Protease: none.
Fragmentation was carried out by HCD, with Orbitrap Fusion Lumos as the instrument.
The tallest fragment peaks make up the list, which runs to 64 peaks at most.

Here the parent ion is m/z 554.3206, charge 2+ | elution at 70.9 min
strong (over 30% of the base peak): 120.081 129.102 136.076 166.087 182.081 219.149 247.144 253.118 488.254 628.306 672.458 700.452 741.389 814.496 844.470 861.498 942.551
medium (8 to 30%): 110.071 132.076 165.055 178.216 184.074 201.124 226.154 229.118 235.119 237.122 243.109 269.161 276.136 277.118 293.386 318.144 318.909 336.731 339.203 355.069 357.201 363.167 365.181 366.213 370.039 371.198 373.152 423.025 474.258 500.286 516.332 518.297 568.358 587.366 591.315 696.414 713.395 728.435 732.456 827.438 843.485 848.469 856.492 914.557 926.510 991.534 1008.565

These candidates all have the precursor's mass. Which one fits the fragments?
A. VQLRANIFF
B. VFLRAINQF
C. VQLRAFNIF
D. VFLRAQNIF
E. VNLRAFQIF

Best fit: B

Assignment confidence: high
Peaks accounted for: 166.087 is y1+; 861.498 is y7+; 1008.565 is y8+; 247.144 is b2+; 516.332 is b4+; 587.366 is b5+; 700.452 is b6+; 814.496 is b7+; 942.551 is b8+; 276.136 is y2-H2O+; 277.118 is y2-NH3+; 844.470 is y7-NH3+; 991.534 is y8-NH3+; 219.149 is a2+; 672.458 is a6+; 914.557 is a8+; 120.081 is imm(F)